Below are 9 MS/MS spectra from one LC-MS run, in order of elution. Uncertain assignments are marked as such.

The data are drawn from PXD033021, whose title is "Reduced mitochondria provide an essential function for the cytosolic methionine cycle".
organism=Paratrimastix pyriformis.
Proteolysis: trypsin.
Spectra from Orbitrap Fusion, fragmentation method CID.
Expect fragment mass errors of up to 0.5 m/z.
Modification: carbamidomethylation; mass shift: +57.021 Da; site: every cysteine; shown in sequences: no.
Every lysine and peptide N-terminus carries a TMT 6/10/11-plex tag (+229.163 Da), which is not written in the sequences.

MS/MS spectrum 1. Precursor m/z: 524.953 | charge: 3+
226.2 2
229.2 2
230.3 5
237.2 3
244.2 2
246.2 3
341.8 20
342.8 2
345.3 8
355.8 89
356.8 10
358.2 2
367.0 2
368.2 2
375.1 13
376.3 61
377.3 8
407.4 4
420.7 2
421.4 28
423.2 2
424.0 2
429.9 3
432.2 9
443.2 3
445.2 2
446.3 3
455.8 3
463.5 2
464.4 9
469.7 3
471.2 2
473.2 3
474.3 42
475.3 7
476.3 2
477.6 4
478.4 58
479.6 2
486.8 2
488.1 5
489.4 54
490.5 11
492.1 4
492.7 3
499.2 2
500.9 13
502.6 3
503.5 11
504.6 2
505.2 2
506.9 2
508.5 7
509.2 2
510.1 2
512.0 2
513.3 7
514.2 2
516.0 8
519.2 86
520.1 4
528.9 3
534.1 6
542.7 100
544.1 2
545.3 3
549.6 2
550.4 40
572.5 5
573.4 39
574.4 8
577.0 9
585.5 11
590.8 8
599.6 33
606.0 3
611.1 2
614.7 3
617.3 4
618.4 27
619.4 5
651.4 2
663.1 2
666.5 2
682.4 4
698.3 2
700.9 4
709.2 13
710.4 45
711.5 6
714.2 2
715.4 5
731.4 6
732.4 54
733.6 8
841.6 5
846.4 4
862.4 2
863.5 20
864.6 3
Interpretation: DEVHMNQ[Deamidated]IK
Reliability: probable
Other candidates: DEVHMN[Deamidated]QIK [unlikely]
Monoisotopic mass: 1571.8383 Da | Intensity explained: 74% | Precursor neutral mass: 1571.837 Da | Stretches of unproven order: none
Matched peaks (best match): 542.7 is b7++ | 355.8 is b4++ | 519.2 is parent-H2O+++ | 376.3 is y1+ | 478.4 is b6++ | 489.4 is y2+ | 732.4 is y4+ | 710.4 is b4+ | 474.3 is b2+ | 550.4 is y7++ | 573.4 is b3+ | 599.6 is b8++ | 421.4 is b5++ | 618.4 is y3+ | 863.5 is y5+ | 500.9 is y6++ | 490.5 is y2+ 13C | 432.2 is y5++ | 733.6 is y4+ 13C | 377.3 is y1+ 13C | 345.3 is b1+ | 574.4 is b3+ 13C | 475.3 is b2+ 13C | 711.5 is b4+ 13C | 619.4 is y3+ 13C | 864.6 is y5+ 13C | 446.3 is a2+

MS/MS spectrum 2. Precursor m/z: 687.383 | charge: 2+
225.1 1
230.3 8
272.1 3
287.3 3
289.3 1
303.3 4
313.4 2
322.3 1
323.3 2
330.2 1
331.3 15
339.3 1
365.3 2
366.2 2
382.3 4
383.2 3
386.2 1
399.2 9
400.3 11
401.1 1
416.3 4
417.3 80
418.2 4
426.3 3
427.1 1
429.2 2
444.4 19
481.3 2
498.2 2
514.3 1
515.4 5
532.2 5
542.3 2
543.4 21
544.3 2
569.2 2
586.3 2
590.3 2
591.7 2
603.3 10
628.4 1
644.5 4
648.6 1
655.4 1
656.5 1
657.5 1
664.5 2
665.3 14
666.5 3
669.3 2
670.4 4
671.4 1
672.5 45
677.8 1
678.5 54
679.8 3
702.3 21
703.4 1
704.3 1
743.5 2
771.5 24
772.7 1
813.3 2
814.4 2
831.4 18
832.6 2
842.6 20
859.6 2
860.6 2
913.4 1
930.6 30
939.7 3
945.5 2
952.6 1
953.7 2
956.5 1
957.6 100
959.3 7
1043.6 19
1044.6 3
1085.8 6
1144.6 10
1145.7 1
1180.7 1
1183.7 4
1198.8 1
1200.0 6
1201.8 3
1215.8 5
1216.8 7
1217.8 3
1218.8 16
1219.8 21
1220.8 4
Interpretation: TIVEVADQNR
Reliability: confident
Other candidates: -
Monoisotopic mass: 1372.7513 Da | Intensity explained: 73% | Precursor neutral mass: 1372.751 Da | Stretches of unproven order: N9-R10
Matched peaks: 957.6 is b7+ | 417.3 is y3+ | 678.5 is parent-H2O++ | 672.5 is b4+ | 930.6 is y8+ | 771.5 is b5+ | 702.3 is y6+ | 543.4 is b3+ | 842.6 is b6+ | 444.4 is b2+ | 1043.6 is y9+ | 831.4 is y7+ | 331.3 is b1+ | 400.3 is y3-NH3+ | 603.3 is y5+ | 399.2 is y3-H2O+ | 1085.8 is b8+ | 532.2 is y4+ | 515.4 is a3+ | 303.3 is a1+ | 418.2 is y3+ 13C | 644.5 is a4+ | 426.3 is b2-H2O+ | 939.7 is b7-H2O+ | 272.1 is y2-NH3+ | 1044.6 is y9+ 13C | 832.6 is y7+ 13C | 544.3 is b3+ 13C | 703.4 is y6+ 13C | 401.1 is y3-NH3+ 13C

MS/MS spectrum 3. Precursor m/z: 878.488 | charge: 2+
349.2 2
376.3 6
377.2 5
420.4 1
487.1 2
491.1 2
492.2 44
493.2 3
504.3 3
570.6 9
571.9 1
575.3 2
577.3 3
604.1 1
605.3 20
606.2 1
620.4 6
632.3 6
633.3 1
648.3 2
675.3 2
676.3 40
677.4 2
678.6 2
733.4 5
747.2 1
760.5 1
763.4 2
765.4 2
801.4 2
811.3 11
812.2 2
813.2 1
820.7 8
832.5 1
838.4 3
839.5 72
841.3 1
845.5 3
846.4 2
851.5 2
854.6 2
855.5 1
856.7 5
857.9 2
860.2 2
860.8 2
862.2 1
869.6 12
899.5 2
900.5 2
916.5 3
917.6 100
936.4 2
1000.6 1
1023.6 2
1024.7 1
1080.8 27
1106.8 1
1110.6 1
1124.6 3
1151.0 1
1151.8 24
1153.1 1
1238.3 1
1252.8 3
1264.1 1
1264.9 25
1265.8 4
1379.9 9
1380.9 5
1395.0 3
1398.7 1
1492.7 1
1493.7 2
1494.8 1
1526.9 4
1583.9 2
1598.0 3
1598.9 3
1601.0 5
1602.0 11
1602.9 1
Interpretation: FN[Deamidated]IAYPSTGAQK
Reliability: confident
Other candidates: -
Monoisotopic mass: 1754.9609 Da | Intensity explained: 77% | Precursor neutral mass: 1754.961 Da | Stretches of unproven order: none
Matched peaks: 917.6 is y7+ | 839.5 is b5+ | 492.2 is b2+ | 676.3 is b4+ | 1080.8 is y8+ | 1264.9 is y10+ | 1151.8 is y9+ | 605.3 is b3+ | 869.6 is parent-H2O++ | 811.3 is a5+ | 1379.9 is y11+ | 820.7 is y6+ | 632.3 is y4+ | 376.3 is y1+ | 733.4 is y5+ | 1265.8 is y10+ 13C | 1252.8 is b10+ | 504.3 is y2+ | 493.2 is b2+ 13C | 577.3 is a3+ | 1124.6 is b8+ | 1023.6 is b7+ | 899.5 is y7-H2O+ | 677.4 is b4+ 13C | 575.3 is y3+ | 606.2 is b3+ 13C | 633.3 is y4+ 13C | 1024.7 is b7+ 13C

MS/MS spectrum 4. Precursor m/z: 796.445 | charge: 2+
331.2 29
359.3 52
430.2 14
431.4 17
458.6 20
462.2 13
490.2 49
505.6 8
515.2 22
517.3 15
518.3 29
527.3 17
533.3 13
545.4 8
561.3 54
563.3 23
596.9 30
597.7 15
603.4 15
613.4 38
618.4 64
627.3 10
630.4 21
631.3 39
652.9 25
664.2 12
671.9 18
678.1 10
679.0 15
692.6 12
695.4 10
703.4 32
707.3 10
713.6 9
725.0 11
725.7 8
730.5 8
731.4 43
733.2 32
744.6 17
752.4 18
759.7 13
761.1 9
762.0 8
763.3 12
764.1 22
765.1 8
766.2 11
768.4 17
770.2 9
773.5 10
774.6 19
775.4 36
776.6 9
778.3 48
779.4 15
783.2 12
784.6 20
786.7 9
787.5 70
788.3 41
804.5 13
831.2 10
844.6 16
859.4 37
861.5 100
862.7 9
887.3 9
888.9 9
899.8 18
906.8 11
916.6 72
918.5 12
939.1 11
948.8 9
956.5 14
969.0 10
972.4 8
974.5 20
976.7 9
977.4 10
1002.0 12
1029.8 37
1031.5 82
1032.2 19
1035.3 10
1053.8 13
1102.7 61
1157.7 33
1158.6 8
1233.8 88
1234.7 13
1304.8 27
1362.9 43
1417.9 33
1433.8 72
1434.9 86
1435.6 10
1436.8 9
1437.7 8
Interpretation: EMAGLGAGIQFIR
Reliability: confident
Other candidates: -
Monoisotopic mass: 1590.8755 Da | Intensity explained: 48% | Precursor neutral mass: 1590.875 Da | Stretches of unproven order: none
Matched peaks: 861.5 is y8+ | 1233.8 is y12+ | 1031.5 is y10+ | 916.6 is b8+ | 787.5 is parent-H2O++ | 618.4 is b4+ | 1102.7 is y11+ | 561.3 is b3+ | 359.3 is b1+ | 490.2 is b2+ | 731.4 is b5+ | 859.4 is b7+ | 1029.8 is b9+ | 1417.9 is b12+ | 1157.7 is b10+ | 733.2 is y6+ | 703.4 is a5+ | 331.2 is a1+ | 1304.8 is b11+ | 563.3 is y4+ | 974.5 is y9+ | 431.4 is y8++ | 804.5 is y7+ | 1234.7 is y12+ 13C | 462.2 is a2+ | 533.3 is a3+ | 713.6 is b5-H2O+ | 862.7 is y8+ 13C | 545.4 is y4-H2O+ | 1158.6 is b10+ 13C

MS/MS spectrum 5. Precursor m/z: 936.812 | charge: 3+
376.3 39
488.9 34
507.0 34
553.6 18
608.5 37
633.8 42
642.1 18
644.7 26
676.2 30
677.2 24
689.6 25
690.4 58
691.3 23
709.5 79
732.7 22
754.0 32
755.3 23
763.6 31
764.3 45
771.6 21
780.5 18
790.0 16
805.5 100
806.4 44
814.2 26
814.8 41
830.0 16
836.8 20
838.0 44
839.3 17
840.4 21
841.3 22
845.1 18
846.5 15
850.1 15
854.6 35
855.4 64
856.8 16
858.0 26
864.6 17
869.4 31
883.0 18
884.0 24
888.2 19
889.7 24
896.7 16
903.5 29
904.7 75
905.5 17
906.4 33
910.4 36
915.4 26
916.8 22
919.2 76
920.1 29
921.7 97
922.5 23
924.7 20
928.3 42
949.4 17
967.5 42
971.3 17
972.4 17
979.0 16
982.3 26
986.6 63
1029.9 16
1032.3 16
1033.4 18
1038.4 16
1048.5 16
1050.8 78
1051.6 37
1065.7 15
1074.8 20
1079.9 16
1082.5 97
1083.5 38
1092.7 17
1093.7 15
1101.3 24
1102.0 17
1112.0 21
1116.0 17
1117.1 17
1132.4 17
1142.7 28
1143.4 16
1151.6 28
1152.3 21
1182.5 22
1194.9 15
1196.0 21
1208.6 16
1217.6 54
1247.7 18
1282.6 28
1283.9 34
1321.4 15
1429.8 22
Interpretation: TIQ[Deamidated]HGPIECLFTVDEETTMK
Reliability: probable
Other candidates: -
Monoisotopic mass: 2807.4127 Da | Intensity explained: 29% | Precursor neutral mass: 2807.414 Da | Stretches of unproven order: T1-C9
Matched peaks: 921.7 is b14++ | 1082.5 is y7+ | 709.5 is y4+ | 1050.8 is b16++ | 690.4 is b10++ | 764.3 is b11++ | 967.5 is y6+ | 633.8 is b9++ | 814.8 is b12++ | 376.3 is y1+ | 1083.5 is y7+ 13C | 608.5 is y3+ | 1282.6 is y9+ | 1151.6 is b18++ | 1142.7 is b18-H2O++ | 1101.3 is b17++ | 1429.8 is y10+ | 642.1 is y9++ | 846.5 is b6-H2O+

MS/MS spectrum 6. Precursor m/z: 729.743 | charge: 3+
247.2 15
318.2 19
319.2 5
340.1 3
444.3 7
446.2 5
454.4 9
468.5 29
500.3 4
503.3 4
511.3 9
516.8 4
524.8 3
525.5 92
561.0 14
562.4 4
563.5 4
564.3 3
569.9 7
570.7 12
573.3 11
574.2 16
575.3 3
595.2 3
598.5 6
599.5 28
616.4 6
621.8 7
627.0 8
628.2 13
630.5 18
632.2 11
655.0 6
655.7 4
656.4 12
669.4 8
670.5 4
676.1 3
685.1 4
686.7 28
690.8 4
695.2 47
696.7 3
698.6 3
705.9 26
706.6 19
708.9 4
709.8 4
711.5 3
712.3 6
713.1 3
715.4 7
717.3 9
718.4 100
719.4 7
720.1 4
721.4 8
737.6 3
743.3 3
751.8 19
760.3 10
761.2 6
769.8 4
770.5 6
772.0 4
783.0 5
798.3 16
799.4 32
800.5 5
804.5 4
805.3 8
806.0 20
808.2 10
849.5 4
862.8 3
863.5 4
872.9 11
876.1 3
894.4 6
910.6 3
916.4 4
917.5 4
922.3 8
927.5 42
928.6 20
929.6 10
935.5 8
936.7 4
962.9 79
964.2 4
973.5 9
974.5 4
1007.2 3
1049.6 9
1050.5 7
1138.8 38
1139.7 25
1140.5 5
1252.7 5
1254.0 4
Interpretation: PGWVEHNPLEIIEVIGR
Reliability: confident
Other candidates: -
Monoisotopic mass: 2186.2051 Da | Intensity explained: 39% | Precursor neutral mass: 2186.207 Da | Stretches of unproven order: P1-V4, V14-G16
Matched peaks: 525.5 is b7++ | 695.2 is b10++ | 1138.8 is y10+ | 799.4 is y7+ | 468.5 is b6++ | 1139.7 is y10+ 13C | 751.8 is b11++ | 630.5 is b9++ | 574.2 is b8++ | 798.3 is b5+ | 561.0 is y10-H2O++ | 872.9 is b13++ | 573.3 is y5+ | 760.3 is y13++ | 808.2 is b12++ | 1049.6 is b7+ | 669.4 is b4+ | 935.5 is b6+ | 627.0 is y11++ | 569.9 is y10++ | 444.3 is y4+ | 1050.5 is b7+ 13C | 800.5 is y7+ 13C | 1252.7 is y11+ | 670.5 is b4+ 13C | 1007.2 is b16++

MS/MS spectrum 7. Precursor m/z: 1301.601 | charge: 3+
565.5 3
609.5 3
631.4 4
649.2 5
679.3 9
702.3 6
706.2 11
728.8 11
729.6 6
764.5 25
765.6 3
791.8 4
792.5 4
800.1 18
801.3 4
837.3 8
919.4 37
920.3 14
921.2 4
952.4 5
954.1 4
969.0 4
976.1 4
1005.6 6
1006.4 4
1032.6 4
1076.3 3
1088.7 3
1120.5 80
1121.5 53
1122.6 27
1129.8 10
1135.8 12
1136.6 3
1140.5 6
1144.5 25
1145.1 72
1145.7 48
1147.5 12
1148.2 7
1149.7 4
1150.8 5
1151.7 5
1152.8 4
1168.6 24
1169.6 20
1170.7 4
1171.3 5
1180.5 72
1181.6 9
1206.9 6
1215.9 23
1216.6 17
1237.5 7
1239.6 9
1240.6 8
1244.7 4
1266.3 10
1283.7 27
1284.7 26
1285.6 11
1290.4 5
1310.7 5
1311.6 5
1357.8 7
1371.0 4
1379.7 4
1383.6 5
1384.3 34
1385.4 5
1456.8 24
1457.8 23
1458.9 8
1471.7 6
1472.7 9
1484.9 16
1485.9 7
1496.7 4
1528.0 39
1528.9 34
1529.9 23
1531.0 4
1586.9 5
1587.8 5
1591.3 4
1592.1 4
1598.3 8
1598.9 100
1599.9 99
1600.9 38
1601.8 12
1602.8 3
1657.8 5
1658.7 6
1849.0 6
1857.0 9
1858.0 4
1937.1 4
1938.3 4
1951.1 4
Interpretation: CSDQAQPIDLVAAPGAIYEADGM[Oxidation]YPADMGCQWR via the M+1 peak
Reliability: possible
Other candidates: CSDQAQPIDLVAAP[Oxidation]GAIYEADGMYPADMGCQWR via the M+1 peak [unlikely]
Precursor neutral mass: 3901.781 Da (M+1 peak)
Matched peaks (best match): 1598.9 is b13+ or b28++ | 1120.5 is y9+ | 1121.5 is y9+ 13C | 1528.0 is b12+ | 919.4 is b6+ | 1528.9 is b12+ 13C | 1283.7 is y10+ | 1284.7 is y10+ 13C | 764.5 is b12++ | 1456.8 is b11+ | 1457.8 is b11+ 13C | 800.1 is b13++ | 1216.6 is a9+ | 920.3 is b6+ 13C | 706.2 is y5+ | 1129.8 is b8+ | 1357.8 is b10+ | 952.4 is y7+ | 1150.8 is b20++ | 1244.7 is b9+ | 1937.1 is b17+ | 631.4 is y4-H2O+

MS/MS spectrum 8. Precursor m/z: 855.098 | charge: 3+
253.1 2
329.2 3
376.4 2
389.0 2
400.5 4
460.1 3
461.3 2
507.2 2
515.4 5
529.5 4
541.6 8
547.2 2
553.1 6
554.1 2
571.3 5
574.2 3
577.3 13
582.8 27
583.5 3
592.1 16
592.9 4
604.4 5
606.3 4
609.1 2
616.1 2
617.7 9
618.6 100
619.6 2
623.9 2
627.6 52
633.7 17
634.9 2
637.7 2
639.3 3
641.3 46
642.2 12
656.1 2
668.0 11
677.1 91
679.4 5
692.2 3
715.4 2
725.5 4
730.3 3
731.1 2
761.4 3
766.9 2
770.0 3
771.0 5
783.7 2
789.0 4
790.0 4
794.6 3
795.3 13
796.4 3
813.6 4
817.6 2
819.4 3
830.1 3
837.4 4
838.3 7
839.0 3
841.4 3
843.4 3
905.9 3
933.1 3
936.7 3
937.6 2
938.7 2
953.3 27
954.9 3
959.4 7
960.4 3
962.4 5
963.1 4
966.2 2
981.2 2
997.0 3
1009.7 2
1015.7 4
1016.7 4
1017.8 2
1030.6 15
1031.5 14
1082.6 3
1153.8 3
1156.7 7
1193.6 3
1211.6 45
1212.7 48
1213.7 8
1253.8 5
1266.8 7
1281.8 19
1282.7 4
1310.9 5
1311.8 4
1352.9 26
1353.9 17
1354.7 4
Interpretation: VAFGSFDQTAVPVCTLPQYAY
Reliability: confident
Other candidates: -
Monoisotopic mass: 2562.2668 Da | Intensity explained: 52% | Precursor neutral mass: 2562.272 Da | Stretches of unproven order: A2-F3, S5-T9, P12-L16, P17-Y19, A20-Y21
Matched peaks: 618.6 is b10-H2O++ | 677.1 is b11++ | 627.6 is b10++ | 641.3 is y5+ | 1211.6 is y10+ | 953.3 is b7+ or b16-H2O++ | 1352.9 is b11+ | 1353.9 is b11+ 13C | 592.1 is b9++ | 642.2 is y5+ 13C | 668.0 is b11-H2O++ | 1253.8 is b10+ | 604.4 is b4+ | 837.4 is y7-H2O+ | 329.2 is b1+ | 547.2 is b3+ | 253.1 is y2+

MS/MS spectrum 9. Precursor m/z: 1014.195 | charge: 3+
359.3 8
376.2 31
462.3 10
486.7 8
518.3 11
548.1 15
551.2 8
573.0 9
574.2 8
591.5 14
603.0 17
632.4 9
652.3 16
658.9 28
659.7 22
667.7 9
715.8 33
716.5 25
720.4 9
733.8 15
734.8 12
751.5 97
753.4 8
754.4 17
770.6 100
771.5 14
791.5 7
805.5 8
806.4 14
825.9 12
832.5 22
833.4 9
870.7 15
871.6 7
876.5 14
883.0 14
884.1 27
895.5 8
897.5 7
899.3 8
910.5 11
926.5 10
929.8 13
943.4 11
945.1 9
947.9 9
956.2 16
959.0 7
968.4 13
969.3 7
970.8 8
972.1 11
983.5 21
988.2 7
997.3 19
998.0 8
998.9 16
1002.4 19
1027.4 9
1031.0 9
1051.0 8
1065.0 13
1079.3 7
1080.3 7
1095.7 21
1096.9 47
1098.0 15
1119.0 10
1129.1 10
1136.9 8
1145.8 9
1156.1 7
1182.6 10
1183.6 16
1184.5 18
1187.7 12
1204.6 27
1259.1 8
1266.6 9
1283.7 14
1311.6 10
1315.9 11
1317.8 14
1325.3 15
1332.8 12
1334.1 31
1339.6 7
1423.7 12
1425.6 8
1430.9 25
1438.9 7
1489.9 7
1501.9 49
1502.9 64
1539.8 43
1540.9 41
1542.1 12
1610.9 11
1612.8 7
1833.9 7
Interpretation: unidentified
Precursor neutral mass: 3039.563 Da